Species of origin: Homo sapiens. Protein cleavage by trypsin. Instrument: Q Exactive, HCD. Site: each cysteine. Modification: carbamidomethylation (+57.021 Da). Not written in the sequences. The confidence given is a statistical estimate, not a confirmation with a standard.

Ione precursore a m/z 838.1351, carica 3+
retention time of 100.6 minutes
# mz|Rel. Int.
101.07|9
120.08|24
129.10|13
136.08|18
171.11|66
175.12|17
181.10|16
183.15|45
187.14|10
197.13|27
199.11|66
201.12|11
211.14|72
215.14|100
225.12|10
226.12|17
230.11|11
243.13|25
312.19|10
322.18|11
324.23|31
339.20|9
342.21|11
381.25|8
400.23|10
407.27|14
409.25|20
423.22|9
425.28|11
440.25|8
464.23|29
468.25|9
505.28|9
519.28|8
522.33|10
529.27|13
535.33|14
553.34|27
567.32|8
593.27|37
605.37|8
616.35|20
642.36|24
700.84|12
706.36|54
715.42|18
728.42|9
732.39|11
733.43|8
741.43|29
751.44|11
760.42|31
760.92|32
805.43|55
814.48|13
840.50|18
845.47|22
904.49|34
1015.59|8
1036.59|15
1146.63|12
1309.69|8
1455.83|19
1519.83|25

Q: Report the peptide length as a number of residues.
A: Length: 21 residues.

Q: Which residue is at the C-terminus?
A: Arginine, symbol R.

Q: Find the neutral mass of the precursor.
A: 2511.383 Da; that is (m/z − 1.00728) times 3.

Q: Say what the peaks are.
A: 175.12 -> y1 | 464.23 -> y4 | 593.27 -> y5 | 706.36 -> y6 | 805.43 -> y7 | 904.49 -> y8 | 1146.63 -> y9 | 1309.69 -> y10 | 1519.83 -> y12 | 760.42 -> y12++ | 1036.59 -> y17++ | 243.13 -> b2 | 400.23 -> y4-CH4SO | 529.27 -> y5-CH4SO | 642.36 -> y6-CH4SO | 741.43 -> y7-CH4SO | 840.50 -> y8-CH4SO | 1455.83 -> y12-CH4SO | 728.42 -> y12-CH4SO++ | 225.12 -> b2-H2O | 322.18 -> b3-H2O | 423.22 -> b4-H2O | 215.14 -> a2 | 312.19 -> a3 | 324.23 -> internal-PLI | 339.20 -> internal-QPL | 409.25 -> internal-LPTP | 425.28 -> internal-TPLI | 440.25 -> internal-ITQP | 505.28 -> internal-YK(gg)V | 522.33 -> internal-PTPLI | 553.34 -> internal-PLITQ | 616.35 -> internal-PLYK(gg) | 715.42 -> internal-PLYK(gg)V | 814.48 -> internal-PLYK(gg)VV | 101.07 -> immonium Q | 136.08 -> immonium Y | 760.92 -> y12++ isotope

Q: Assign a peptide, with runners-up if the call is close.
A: ELPTPLITQPLYK(gg)VVLEAM(ox)AR
Certainty: 99%

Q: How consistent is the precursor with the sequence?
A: Using the theoretical m/z of 838.1330, one obtains an error of +2.5 ppm.

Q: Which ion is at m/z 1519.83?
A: The ion y12 gives the peak at m/z 1519.83; it corresponds to the last 12 residues (PLYKVVLEAMAR), charge 1+.

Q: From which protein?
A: Rho GTPase-activating protein SYDE1 (SYDE1, Q6ZW31), residues 481 to 501.

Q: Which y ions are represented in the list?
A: y1, y4, y5, y6, y7, y8, y9, y10, y12 and y17.